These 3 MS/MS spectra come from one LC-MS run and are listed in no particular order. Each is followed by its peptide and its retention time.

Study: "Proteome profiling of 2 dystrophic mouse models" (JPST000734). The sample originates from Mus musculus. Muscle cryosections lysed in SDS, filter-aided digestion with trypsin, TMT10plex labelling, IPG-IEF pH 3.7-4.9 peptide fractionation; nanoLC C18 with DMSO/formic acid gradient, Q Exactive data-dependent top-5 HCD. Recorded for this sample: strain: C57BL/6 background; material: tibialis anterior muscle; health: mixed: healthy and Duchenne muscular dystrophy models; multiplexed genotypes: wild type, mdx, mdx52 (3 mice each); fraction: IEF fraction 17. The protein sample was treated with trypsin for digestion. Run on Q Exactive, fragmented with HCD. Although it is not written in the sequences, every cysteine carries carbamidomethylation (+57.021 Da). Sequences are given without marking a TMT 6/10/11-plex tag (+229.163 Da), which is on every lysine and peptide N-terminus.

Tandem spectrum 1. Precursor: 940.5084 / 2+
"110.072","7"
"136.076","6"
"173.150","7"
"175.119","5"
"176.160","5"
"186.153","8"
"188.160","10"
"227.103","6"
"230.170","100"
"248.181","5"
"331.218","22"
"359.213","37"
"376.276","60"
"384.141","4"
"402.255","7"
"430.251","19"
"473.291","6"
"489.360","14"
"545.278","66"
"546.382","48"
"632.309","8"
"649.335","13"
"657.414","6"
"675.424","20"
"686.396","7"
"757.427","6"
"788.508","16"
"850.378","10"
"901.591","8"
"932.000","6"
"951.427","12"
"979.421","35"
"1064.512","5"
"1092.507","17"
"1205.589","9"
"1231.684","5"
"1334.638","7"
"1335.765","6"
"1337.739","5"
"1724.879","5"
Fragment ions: {"376.276": "y1+", "489.360": "y2+", "546.382": "y3+", "675.424": "y4+", "788.508": "y5+", "901.591": "y6+", "359.213": "b1+", "430.251": "b2+", "545.278": "b3+", "632.309": "b4+", "850.378": "b5+", "979.421": "b6+", "1092.507": "b7+", "1205.589": "b8+", "1334.638": "b9+", "657.414": "y4-H2O+", "1231.684": "y8-NH3+", "331.218": "a1+", "402.255": "a2+", "951.427": "a6+", "1064.512": "a7+", "932.000": "precursor-NH3++", "230.170": "intact tag"}
Ranked matches:
#1 EADSW(+31.99)EIIEGLK (probable)
Retention time: 54.8 min

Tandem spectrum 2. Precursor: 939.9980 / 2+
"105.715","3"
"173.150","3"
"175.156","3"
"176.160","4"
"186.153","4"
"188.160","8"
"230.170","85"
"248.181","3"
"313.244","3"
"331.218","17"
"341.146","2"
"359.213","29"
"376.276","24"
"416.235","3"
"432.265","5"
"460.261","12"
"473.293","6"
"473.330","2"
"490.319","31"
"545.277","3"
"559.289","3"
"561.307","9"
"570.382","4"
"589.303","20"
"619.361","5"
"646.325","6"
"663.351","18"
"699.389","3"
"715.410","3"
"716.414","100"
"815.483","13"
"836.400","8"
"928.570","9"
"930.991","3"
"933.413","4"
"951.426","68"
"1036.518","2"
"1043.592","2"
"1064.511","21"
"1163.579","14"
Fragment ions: {"376.276": "y1+", "490.319": "y2+", "619.361": "y3+", "716.414": "y4+", "815.483": "y5+", "928.570": "y6+", "1043.592": "y7+", "359.213": "b1+", "460.261": "b2+", "589.303": "b3+", "646.325": "b4+", "836.400": "b5+", "951.426": "b6+", "1064.511": "b7+", "1163.579": "b8+", "473.293": "y2-NH3+", "699.389": "y4-NH3+", "933.413": "b6-H2O+", "331.218": "a1+", "432.265": "a2+", "561.307": "a3+", "1036.518": "a7+", "930.991": "precursor-H2O++", "341.146": "int PEN", "230.170": "intact tag"}
Ranked matches:
#1 ETEGW(+3.99)DIVPENK (probable)
Retention time: 45.9 min

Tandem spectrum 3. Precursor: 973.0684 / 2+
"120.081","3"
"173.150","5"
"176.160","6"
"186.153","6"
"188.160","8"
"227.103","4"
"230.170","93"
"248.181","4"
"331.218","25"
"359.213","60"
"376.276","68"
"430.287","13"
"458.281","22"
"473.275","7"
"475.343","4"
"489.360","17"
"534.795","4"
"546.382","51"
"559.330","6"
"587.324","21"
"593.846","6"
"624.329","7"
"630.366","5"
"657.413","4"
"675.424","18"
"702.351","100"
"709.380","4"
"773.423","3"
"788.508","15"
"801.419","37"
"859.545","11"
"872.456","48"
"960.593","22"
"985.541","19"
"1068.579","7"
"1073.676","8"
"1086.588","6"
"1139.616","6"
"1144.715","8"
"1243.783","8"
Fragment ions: {"376.276": "y1+", "489.360": "y2+", "546.382": "y3+", "675.424": "y4+", "788.508": "y5+", "859.545": "y6+", "960.593": "y7+", "1073.676": "y8+", "1144.715": "y9+", "1243.783": "y10+", "359.213": "b1+", "458.281": "b2+", "587.324": "b3+", "702.351": "b4+", "801.419": "b5+", "872.456": "b6+", "985.541": "b7+", "1086.588": "b8+", "657.413": "y4-H2O+", "1068.579": "b8-H2O+", "1139.616": "b9-H2O+", "331.218": "a1+", "430.287": "a2+", "559.330": "a3+", "773.423": "a5+", "230.170": "intact tag"}
Ranked matches:
#1 EVEN(+0.98)VAITALEGLK (secure)
Retention time: 59.3 min